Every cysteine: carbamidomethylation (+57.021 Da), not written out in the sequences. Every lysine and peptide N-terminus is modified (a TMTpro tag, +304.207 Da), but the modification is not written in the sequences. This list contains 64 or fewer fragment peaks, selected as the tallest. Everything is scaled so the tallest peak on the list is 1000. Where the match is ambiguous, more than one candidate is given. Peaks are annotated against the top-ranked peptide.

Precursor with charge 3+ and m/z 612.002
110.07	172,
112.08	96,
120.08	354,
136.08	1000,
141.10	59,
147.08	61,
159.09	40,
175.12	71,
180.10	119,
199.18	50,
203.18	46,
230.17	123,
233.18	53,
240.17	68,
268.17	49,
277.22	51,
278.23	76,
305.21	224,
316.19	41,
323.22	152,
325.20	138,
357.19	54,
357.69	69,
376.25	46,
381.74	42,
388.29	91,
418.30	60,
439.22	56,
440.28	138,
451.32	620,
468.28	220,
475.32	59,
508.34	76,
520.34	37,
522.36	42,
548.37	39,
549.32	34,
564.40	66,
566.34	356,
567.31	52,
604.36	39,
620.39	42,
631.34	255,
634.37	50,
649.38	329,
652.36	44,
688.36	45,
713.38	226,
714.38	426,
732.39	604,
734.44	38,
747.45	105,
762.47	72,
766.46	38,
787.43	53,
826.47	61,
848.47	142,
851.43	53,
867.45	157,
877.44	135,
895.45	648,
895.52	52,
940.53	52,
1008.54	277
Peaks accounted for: 136.08 -> imm Y, 305.21 -> cleaved tag, 325.20 -> y3-CH4SO 2+, 357.19 -> y3 2+, 440.28 -> a1, 451.32 -> y1, 468.28 -> b1, 549.32 -> y2-NH3, 566.34 -> y2, 631.34 -> b2, 649.38 -> y3-CH4SO, 713.38 -> y3, 714.38 -> b3-H2O, 732.39 -> b3, 762.47 -> y4-CH4SO, 826.47 -> y4, 867.45 -> a4, 877.44 -> b4-H2O, 895.45 -> b4, 1008.54 -> b5
Peptide: YYTYLIM[+15.9949]N[+0.9840]K 99%
Mods: oxidation on M7 and deamidation on N8; Formula: C74[13C]14H134N12[15N]4O23S; Calculated monoisotopic mass: 1832.9880 Da; Explained intensity: 65%; Protein's organism: Homo sapiens; Observed mass: 1832.984 Da

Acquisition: Biological source: Homo sapiens. Protein digestion was performed with trypsin. Fragmentation was carried out by HCD, with Orbitrap Exploris 480 as the instrument.